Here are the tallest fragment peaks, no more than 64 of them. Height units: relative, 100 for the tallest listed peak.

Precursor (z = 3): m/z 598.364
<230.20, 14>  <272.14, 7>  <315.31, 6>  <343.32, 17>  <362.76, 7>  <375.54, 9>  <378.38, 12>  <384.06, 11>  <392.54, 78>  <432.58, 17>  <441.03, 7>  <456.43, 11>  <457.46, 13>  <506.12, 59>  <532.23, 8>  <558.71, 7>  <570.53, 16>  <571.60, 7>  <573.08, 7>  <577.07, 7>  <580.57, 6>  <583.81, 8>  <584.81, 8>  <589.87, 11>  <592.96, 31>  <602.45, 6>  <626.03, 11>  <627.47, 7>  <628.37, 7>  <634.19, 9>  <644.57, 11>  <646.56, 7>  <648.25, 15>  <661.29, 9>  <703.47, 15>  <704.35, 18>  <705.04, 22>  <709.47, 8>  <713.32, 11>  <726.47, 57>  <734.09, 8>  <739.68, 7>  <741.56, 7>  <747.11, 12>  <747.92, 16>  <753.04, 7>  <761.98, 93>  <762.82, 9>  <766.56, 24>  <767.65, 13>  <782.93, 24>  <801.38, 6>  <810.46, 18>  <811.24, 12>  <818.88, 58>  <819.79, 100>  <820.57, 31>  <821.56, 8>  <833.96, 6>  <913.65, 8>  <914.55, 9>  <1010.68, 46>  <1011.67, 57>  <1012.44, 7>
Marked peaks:
| m/z | ion |
|---|---|
| 272.14 | y2 +PR |
| 646.56 | y5 +FLN |
| 703.47 | y6 +G |
| 913.65 | y8 +PL |
| 457.46 | y8++ |
| 1010.68 | y9 +P |
| 506.12 | y9++ |
| 583.81 | y10++ +R |
| 343.32 | b1 +(+229.16)-I |
| 456.43 | b2 +L |
| 570.53 | b3 +N |
| 627.47 | b4 +G |
| 392.54 | b5++ +R |
| 648.25 | b10++ |
| 810.46 | b13++ +LNP |
| 628.37 | y5-H2O |
| 766.56 | b5-NH3 |
| 315.31 | a1 |
| 571.60 | b3 isotope |
| 767.65 | b5-NH3 isotope |
Suggested sequence: (+229.16)-ILNGRPPLGFLNPR (confidence 99%)
PTMs: a TMT 6/10/11-plex tag on the N-terminus; Chemical formula: C80[13C]4H138N23[15N]O19; Theoretical neutral mass: 1792.0675 Da; Explained intensity: 32%; Cleavages seen: 11 of 13; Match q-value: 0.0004

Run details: The sample is from Mus musculus. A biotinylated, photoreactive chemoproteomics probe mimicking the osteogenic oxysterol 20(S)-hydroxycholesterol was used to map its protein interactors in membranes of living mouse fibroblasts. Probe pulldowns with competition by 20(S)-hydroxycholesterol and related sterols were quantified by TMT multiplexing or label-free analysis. Recorded for this sample: strain: NIH3T3; material: cell lysate; extract: biotinylated 20(S)-hydroxycholesterol probe pulldown; method: TMT10plex labelling, real-time search. Peptides were produced with trypsin as the protease. The spectra were recorded with CID fragmentation. Fragments were measured at unit resolution, so match them within 0.5 m/z.